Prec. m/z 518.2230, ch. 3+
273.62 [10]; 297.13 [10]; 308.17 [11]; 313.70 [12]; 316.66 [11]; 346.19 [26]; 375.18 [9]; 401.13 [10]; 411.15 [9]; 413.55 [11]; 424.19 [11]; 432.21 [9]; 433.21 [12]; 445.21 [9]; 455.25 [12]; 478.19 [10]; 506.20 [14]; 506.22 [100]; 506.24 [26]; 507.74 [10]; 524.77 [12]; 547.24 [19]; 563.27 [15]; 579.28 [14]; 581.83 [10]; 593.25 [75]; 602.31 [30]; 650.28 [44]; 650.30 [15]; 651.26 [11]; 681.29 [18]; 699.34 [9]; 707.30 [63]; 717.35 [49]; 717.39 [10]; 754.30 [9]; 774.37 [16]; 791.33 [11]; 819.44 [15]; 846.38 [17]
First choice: GIHFFDEGGSC[Carbamidomethyl]NGR
Certainty: 0.99
Modifications: carbamidomethylation on C11; Chemical formula: C65H93N21O22S; Error: -3.4 ppm; Explained intensity: 60%; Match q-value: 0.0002; Neutral mass: 1551.647 Da
Annotated peaks: {"y5++": 297.13, "b3": 308.17, "y3": 346.19, "HFF internal": 432.21, "b4": 455.25, "y4": 506.22, "HFFD internal": 547.24, "y5": 593.25, "b5": 602.31, "y6": 650.28, "b6-H2O": 699.34, "y7": 707.30, "b6": 717.35, "b7": 846.38}

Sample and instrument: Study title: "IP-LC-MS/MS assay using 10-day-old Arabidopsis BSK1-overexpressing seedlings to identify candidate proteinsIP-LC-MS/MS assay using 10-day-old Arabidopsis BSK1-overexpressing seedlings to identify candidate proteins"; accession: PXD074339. Sampled organism(s): Arabidopsis thaliana. Sample details: material: seedlings; time: 10 days; extract: anti-GFP immunoprecipitation. The digestion used trypsin. Spectra were recorded on timsTOF Pro using CID fragmentation.